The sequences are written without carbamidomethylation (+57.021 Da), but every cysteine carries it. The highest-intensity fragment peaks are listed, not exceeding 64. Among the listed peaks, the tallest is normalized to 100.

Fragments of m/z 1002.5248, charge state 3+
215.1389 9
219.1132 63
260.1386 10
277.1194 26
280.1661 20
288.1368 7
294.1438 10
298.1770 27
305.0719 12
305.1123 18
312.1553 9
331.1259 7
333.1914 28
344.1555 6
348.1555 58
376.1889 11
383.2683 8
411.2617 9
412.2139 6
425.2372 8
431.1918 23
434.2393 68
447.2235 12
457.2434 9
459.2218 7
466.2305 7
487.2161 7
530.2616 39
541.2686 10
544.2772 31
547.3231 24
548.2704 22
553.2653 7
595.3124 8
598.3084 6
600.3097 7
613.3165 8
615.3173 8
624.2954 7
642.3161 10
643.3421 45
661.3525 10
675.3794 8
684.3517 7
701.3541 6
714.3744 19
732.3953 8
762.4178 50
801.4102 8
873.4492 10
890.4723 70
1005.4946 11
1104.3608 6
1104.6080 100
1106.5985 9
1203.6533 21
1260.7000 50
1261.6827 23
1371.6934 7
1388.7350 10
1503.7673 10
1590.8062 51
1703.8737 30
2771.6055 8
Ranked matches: {"AFEVTIASGEPTVLSDQGVTIQSQITWK": "confident, 99%"}
PTMs: none; Mass error: +4.4 ppm; Matched intensity: 77%; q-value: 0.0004; Measured neutral mass: 3004.553 Da; Order taken from the database: A1-F2, S8-E10, P11-V13, T20-I21, W27-K28
Identified fragments:
215.1389 9 internal TI
219.1132 63 b2
260.1386 10 unknown
277.1194 26 internal FE
280.1661 20 internal PTV-H2O
288.1368 7 unknown
294.1438 10 unknown
298.1770 27 internal PTV
305.0719 12 unknown
305.1123 18 unknown
312.1553 9 unknown
331.1259 7 internal SDQ
333.1914 28 y2
344.1555 6 internal QSQ
348.1555 58 b3
376.1889 11 internal FEV
383.2683 8 unknown
411.2617 9 internal PTVL
412.2139 6 unknown
425.2372 8 unknown
431.1918 23 unknown
434.2393 68 y3
447.2235 12 b4
457.2434 9 internal IQSQ
459.2218 7 unknown
466.2305 7 unknown
487.2161 7 unknown
530.2616 39 b5-H2O
541.2686 10 unknown
544.2772 31 unknown
547.3231 24 y4
548.2704 22 b5
553.2653 7 unknown
595.3124 8 unknown
598.3084 6 unknown
600.3097 7 unknown
613.3165 8 internal PTVLSD
615.3173 8 unknown
624.2954 7 unknown
642.3161 10 unknown
643.3421 45 b6-H2O
661.3525 10 b6
675.3794 8 y5
684.3517 7 unknown
701.3541 6 unknown
714.3744 19 b7-H2O
732.3953 8 b7
762.4178 50 y6
801.4102 8 b8-H2O
873.4492 10 y7-NH3
890.4723 70 y7
1005.4946 11 b10
1104.3608 6 unknown
1104.6080 100 y9
1106.5985 9 unknown
1203.6533 21 y10
1260.7000 50 y11
1261.6827 23 unknown
1371.6934 7 unknown
1388.7350 10 y12
1503.7673 10 y13
1590.8062 51 y14
1703.8737 30 y15
2771.6055 8 unknown

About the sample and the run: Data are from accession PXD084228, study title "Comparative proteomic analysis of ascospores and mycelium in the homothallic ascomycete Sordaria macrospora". Taxon: Sordaria macrospora. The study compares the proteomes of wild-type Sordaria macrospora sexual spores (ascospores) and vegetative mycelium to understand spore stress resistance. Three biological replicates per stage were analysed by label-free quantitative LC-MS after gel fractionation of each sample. Protease: trypsin. Mass spectrometer: Q Exactive HF. Fragmentation method: HCD.